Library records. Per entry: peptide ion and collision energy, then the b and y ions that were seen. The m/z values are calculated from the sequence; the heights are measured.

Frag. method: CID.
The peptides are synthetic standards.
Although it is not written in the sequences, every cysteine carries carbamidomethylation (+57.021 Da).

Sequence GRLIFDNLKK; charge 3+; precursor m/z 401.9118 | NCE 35
Peak: 440.298 / 100 [b4]; Peak: 382.719 / 80 [y6^2]; Peak: 617.362 / 40 [y5]; Peak: 251.671 / 39 [y4^2]; Peak: 502.335 / 33 [y4]; Peak: 702.393 / 33 [b6]
Peak: 388.292 / 27 [y3]; Peak: 327.214 / 23 [b3]; Peak: 587.366 / 21 [b5]; Peak: 309.184 / 18 [y5^2]; Peak: 764.430 / 11 [y6]; Peak: 929.520 / 11 [b8]
Peak: 275.208 / 10 [y2]; Peak: 495.803 / 10 [y8^2]; Peak: 147.113 / 8 [y1]; Peak: 294.187 / 8 [b5^2]; Peak: 816.436 / 8 [b7]; Peak: 351.700 / 7 [b6^2]
Peak: 529.311 / 7 [b9^2]; Peak: 214.130 / 6 [b2]; Peak: 408.722 / 5 [b7^2]; Peak: 465.264 / 5 [b8^2]; Peak: 439.261 / 3 [y7^2]; Peak: 573.853 / 3 [y9^2]
Peak: 220.653 / 2 [b4^2]; Peak: 194.650 / 1 [y3^2]

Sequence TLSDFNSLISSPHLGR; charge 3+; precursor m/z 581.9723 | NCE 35
Peak: 765.341 / 100 [b7]; Peak: 721.873 / 5 [y13^2]; Peak: 215.139 / 4 [b2]; Peak: 756.888 / 4 [b14^2]; Peak: 664.359 / 3 [y12^2]; Peak: 564.266 / 2 [b5]
Peak: 753.400 / 2 [y7]; Peak: 533.804 / 1 [y10^2]; Peak: 590.825 / 1 [y11^2]

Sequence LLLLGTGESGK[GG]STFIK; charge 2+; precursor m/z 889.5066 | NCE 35
Peak: 1325.670 / 100 [y12]; Peak: 776.422 / 68 [y14^2]; Peak: 1167.600 / 64 [y10]; Peak: 981.536 / 55 [y8]; Peak: 832.965 / 54 [y15^2]; Peak: 719.880 / 48 [y13^2]
Peak: 595.345 / 44 [y5]; Peak: 1268.648 / 36 [y11]; Peak: 340.259 / 34 [b3]; Peak: 1110.579 / 26 [y9]; Peak: 663.338 / 22 [y12^2]; Peak: 1183.668 / 20 [b11]
Peak: 837.483 / 19 [y6]; Peak: 1438.754 / 18 [y13]; Peak: 453.344 / 16 [b4]; Peak: 797.477 / 15 [b8]; Peak: 508.313 / 14 [y4]; Peak: 1270.700 / 13 [b12]
Peak: 407.265 / 12 [y3]; Peak: 894.504 / 11 [y7]; Peak: 634.828 / 10 [y11^2]; Peak: 1518.816 / 10 [b14]; Peak: 611.413 / 9 [b6]; Peak: 1631.900 / 9 [b15]
Peak: 510.365 / 7 [b5]; Peak: 584.304 / 7 [y10^2]; Peak: 816.454 / 7 [b15^2]; Peak: 686.378 / 6 [b13^2]; Peak: 759.912 / 6 [b14^2]; Peak: 1371.748 / 6 [b13]
Peak: 592.338 / 5 [b11^2]; Peak: 668.434 / 5 [b7]; Peak: 1551.838 / 5 [y14]; Peak: 555.793 / 3 [y9^2]; Peak: 260.197 / 2 [y2]; Peak: 491.272 / 2 [y8^2]
Peak: 941.530 / 2 [b10]

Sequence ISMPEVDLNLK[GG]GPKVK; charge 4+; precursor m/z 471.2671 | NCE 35
Peak: 517.635 / 100 [y13^3]; Peak: 561.315 / 83 [y14^3]; Peak: 613.367 / 49 [y10^2]; Peak: 775.949 / 32 [y13^2]; Peak: 442.290 / 31 [y7^2]; Peak: 555.853 / 17 [y9^2]
Peak: 558.259 / 16 [b5]; Peak: 499.311 / 13 [y8^2]; Peak: 409.247 / 12 [y10^3]; Peak: 370.905 / 11 [y9^3]; Peak: 662.901 / 11 [y11^2]; Peak: 201.123 / 6 [b2]
Peak: 385.748 / 6 [y6^2]; Peak: 590.326 / 5 [y15^3]; Peak: 579.319 / 4 [b15^3]; Peak: 772.355 / 4 [b7]; Peak: 333.210 / 2 [y8^3]; Peak: 429.217 / 2 [b4]
Peak: 528.350 / 2 [y5]; Peak: 246.181 / 1 [y2]; Peak: 264.679 / 1 [y5^2]; Peak: 332.164 / 1 [b3]; Peak: 657.328 / 1 [b6]; Peak: 727.422 / 1 [y12^2]

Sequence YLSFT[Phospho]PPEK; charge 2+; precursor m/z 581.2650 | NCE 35
Peak: 885.375 / 100 [y7]; Peak: 277.155 / 34 [b2]; Peak: 886.375 / 34 [b7]; Peak: 470.261 / 17 [y4]; Peak: 798.343 / 10 [y6]; Peak: 651.275 / 7 [y5]
Peak: 364.187 / 5 [b3]; Peak: 499.733 / 4 [y8^2]; Peak: 998.459 / 2 [y8]; Peak: 511.255 / 1 [b4]